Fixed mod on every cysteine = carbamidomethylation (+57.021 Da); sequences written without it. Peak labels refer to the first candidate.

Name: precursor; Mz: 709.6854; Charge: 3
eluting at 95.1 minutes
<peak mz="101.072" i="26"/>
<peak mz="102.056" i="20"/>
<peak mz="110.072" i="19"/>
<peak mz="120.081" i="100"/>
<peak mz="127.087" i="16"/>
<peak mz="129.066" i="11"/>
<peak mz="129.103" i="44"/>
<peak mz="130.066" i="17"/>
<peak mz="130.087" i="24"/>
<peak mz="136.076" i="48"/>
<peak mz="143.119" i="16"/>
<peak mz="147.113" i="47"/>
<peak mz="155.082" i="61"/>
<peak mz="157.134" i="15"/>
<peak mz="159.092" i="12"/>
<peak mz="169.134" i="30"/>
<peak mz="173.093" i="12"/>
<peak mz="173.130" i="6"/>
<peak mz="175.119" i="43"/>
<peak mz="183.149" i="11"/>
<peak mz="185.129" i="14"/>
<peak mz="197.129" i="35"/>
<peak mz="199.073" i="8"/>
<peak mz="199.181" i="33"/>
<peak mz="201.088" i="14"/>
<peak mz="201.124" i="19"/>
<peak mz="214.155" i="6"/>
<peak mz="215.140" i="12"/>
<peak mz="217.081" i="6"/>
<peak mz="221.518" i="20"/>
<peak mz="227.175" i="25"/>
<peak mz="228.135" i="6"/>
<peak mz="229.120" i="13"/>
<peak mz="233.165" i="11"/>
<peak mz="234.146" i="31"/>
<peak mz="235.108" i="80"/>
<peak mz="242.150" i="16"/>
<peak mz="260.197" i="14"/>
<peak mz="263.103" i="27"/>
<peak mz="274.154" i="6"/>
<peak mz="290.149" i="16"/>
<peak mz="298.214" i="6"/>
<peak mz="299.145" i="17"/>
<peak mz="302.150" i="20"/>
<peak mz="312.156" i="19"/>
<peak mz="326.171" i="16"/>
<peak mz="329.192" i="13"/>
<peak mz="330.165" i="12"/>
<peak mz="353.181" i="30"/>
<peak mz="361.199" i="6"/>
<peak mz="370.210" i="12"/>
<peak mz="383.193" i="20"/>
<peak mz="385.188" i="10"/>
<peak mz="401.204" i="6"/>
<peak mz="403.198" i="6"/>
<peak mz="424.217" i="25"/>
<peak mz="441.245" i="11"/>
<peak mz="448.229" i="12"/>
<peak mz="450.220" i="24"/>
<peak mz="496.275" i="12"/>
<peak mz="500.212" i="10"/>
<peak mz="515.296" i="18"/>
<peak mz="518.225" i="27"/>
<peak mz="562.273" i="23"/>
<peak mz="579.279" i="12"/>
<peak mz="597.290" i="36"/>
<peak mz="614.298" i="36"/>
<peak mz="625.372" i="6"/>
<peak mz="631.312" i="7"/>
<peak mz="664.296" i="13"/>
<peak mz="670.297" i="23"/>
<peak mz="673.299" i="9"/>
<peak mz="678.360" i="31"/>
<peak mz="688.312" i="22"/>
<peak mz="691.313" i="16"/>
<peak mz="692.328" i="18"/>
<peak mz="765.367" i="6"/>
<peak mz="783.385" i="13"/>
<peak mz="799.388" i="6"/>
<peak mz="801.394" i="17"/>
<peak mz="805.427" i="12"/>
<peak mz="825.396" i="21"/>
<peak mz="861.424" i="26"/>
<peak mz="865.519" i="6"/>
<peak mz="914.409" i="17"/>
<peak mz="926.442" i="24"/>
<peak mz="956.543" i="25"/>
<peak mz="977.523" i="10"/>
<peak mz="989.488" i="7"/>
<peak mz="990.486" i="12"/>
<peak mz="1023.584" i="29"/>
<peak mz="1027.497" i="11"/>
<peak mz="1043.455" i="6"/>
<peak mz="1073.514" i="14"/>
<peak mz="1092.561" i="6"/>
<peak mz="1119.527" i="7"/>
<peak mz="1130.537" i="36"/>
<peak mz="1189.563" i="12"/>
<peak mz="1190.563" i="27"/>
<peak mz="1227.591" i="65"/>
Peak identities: y_1 at 147.113, y_2 at 234.146, y_4 at 450.220, y_5 at 597.290, y_5(2+) at 299.145, y_7 at 825.396, y_8 at 926.442, y_9 at 1073.514, y_10 at 1130.537, y_11 at 1227.591, y_11(2+) at 614.298, b_2 at 242.150, b_3 at 370.210, b_4 at 441.245, b_6 at 688.312, b_7 at 801.394, y_1-H2O at 129.103, y_1-NH3 at 130.087, y_3-H2O(2+) at 173.093, y_5-H2O at 579.279, b_3-NH3 at 353.181, b_4-NH3 at 424.217, b_6-H2O at 670.297, b_7-H2O at 783.385, a_1 at 101.072, a_2 at 214.155, PGF internal at 302.150, TDI-H2O internal at 312.156, TDI internal at 330.165, PGFT internal at 403.198, PGFTD internal at 518.225, PGFTDI internal at 631.312, E immonium at 102.056, F immonium at 120.081
Likeliest peptide: QLQACSLVPGFTDIFSESK
Estimated confidence: 99%
Could also be: none close
Modifications: only the fixed ones
Chemical formula: C94H147N23O31S
Error: -0.5 ppm
Cleavages seen: 14 of 18
Measured neutral mass: 2126.034 Da
Residues the ladder does not order: Q1-L2, C5-S6, D13-I14, S16-E17

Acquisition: The origin of the sample is Homo sapiens. Experimental condition: material: liver tissue; method: LC-MS/MS, Q Exactive HF. The protease used was trypsin. The fragments were produced by HCD.